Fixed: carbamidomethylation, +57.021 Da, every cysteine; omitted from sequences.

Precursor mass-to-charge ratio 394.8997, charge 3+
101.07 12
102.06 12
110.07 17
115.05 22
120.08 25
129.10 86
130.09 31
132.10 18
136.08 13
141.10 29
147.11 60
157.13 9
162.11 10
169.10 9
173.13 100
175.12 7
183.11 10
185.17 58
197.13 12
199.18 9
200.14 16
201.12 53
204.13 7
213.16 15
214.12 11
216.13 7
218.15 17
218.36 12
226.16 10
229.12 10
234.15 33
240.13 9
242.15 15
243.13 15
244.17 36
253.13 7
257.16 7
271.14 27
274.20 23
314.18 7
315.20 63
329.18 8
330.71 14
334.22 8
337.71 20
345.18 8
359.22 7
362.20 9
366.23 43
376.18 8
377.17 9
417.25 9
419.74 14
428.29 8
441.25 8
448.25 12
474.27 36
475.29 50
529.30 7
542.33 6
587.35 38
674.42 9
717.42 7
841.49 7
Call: IVEGK(gg)NLPAK
Posterior probability: 0.99
Calculated mass: 1181.6768 Da
Mass error: +0.4 ppm
Bonds covered: 7 of 9
Precursor neutral mass: 1181.677 Da
Order not shown by the fragments: I1-V2, G4-K5
Ions assigned: 102.06 Imm-E, 129.10 y1-H2O, 130.09 y1-NH3, 147.11 y1, 185.17 a2, 200.14 y2-H2O, 201.12 y2-NH3, 213.16 b2, 218.15 y2, 315.20 y3, 428.29 y4, 474.27 b8-H2O^2, 542.33 y5, 841.49 y7

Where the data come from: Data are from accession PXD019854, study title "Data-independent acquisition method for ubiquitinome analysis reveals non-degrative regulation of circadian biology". Organism of origin: Homo sapiens. Recorded for this sample: strain: U2OS; material: cells; treatment: MG132 (proteasome inhibitor); dose: 10 µM; time: 4 h; medium: DMEM with 10% fetal bovine serum; extract: diGly (K-ε-GG) antibody enrichment; fraction: pool P1. The proteins were cleaved with trypsin. Setup: Q Exactive, HCD.